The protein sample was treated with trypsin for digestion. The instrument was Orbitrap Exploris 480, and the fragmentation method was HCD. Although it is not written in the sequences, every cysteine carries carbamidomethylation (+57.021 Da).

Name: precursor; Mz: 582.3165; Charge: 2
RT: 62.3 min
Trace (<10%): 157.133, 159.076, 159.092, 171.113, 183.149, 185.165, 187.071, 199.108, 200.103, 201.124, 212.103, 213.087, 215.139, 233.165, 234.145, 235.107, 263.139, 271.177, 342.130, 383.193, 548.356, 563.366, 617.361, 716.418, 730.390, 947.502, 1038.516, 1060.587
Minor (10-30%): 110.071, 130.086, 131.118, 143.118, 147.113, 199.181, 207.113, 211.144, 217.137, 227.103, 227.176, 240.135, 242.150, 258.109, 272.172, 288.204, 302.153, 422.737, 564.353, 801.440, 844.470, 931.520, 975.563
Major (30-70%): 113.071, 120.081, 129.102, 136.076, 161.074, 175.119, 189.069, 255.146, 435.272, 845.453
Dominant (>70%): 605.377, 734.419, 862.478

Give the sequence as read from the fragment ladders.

The 2+ precursor at m/z 582.3165 corresponds to a neutral mass of 1162.618 Da.

Start at 19.018 (water plus a proton) and follow the y series from the C-terminus:
y1 175.119: +156.101 = R
y2 288.204: +113.085 = L/I
y3 435.272: +147.068 = F
y4 548.356: +113.084 = L/I
y5 605.377: +57.021 = G
y6 734.419: +129.042 = E
y7 862.478: +128.059 = Q
y8 975.563: +113.085 = L/I
MH+ exceeds the last y ion by 188.06, corresponding to possibly G + M, or S + T

b-ion series, N-terminus onward, starting at 1.007 (a proton):
b2 189.069: +188.062 = possibly G + M, or S + T
b3 302.153: +113.084 = L/I

From these steps alone: <gap 188.062>LQEGLFLR. Each L may be isoleucine.

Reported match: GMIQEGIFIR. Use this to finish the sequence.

188.062 = GM (calculated 188.062)
Peptide mass: 1162.617 Da (calculated).

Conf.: high
Fragment annotation: 120.081 (immonium F), 143.118 (internal GI-CO), 159.076 (internal EG-CO), 161.074 (a(2)), 171.113 (internal GI), 175.119 (y(1)), 187.071 (internal EG), 189.069 (b(2)), 242.150 (internal IQ), 258.109 (internal QE), 271.177 (y(2)-NH3), 288.204 (y(2)), 302.153 (b(3)), 422.737 (y(7)-H2O++), 435.272 (y(3)), 548.356 (y(4)), 605.377 (y(5)), 734.419 (y(6)), 844.470 (y(7)-H2O), 845.453 (y(7)-NH3), 862.478 (y(7)), 975.563 (y(8))